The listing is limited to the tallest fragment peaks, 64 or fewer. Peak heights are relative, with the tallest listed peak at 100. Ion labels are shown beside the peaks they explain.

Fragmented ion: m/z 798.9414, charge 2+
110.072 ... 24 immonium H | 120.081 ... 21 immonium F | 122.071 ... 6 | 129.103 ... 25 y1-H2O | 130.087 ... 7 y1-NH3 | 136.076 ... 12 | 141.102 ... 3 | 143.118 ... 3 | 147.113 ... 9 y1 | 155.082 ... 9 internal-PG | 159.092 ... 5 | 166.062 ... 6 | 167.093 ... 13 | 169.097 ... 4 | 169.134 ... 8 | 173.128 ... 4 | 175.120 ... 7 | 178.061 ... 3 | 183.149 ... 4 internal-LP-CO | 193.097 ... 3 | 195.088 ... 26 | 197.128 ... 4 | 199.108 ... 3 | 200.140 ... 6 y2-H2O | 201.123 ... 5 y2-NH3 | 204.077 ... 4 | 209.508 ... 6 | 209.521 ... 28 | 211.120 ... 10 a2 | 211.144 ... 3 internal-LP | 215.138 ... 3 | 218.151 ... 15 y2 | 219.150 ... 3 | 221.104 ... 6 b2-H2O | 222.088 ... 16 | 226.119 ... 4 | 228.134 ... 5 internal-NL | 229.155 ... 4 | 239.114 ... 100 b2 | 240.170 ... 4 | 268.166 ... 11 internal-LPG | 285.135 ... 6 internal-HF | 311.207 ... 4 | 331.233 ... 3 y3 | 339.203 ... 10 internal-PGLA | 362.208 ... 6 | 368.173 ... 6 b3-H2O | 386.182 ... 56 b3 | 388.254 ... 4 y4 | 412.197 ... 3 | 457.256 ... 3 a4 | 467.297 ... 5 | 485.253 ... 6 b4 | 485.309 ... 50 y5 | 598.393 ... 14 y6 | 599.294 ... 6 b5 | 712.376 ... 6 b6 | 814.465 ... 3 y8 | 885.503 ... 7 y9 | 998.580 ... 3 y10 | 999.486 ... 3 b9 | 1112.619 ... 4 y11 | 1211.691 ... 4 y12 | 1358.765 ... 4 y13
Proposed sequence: THFVNLATDLPGLAK
Estimated confidence: 99%
Calculated mass: 1595.8671 Da; Precursor error: +0.7 ppm; Matched intensity: 70%; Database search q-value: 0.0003; Measured neutral mass: 1595.868 Da; Order not shown by the fragments: T1-H2, T8-D9

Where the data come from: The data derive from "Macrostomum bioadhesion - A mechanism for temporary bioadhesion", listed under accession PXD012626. Sample source (organism): Macrostomum lignano. Sample details: strain: DV1. The protease used was trypsin. Spectra were recorded on Q Exactive using HCD fragmentation.